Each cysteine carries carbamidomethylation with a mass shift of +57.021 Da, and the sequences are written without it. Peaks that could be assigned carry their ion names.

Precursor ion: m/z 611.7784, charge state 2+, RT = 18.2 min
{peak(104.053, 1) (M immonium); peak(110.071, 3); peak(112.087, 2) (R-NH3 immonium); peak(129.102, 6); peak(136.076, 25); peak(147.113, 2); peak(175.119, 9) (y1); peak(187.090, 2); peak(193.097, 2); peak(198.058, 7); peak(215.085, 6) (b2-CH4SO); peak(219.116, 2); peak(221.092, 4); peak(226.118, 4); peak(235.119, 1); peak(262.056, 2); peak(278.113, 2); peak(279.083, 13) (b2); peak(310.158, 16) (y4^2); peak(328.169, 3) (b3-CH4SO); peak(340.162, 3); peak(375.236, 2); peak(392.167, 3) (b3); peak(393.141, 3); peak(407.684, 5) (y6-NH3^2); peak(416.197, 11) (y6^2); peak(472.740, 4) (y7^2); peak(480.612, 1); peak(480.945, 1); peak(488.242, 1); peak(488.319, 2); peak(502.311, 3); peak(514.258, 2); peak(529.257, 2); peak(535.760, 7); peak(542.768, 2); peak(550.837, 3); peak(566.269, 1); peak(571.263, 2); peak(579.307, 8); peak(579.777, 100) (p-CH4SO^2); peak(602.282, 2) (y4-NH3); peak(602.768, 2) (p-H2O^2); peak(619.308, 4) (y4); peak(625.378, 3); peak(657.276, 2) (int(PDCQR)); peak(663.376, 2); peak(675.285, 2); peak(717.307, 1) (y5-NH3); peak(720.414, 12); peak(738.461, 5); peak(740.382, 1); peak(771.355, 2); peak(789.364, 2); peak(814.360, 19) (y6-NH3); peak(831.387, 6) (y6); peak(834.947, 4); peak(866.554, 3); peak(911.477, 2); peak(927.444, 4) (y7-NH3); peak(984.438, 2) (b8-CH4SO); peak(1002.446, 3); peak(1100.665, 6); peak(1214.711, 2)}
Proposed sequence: MM(ox)IPDCQRR
Confidence in the match: low, 60%
Also possible: M(ox)MIPDCQRR [very low, 35%]
The doubt is over which residue is modified.
Protein: Tubulin-specific chaperone A (TBCA, O75347) | Location: 62-70 | Precursor neutral mass: 1221.542 Da

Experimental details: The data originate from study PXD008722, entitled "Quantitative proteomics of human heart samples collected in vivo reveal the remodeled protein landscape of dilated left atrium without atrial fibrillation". Biological source: Homo sapiens. Conditions of this sample: material: right atrium biopsy; clinical group: mitral valve regurgitation; fraction: 4. The digesting enzyme was trypsin. How were the spectra acquired? On Q Exactive, using HCD.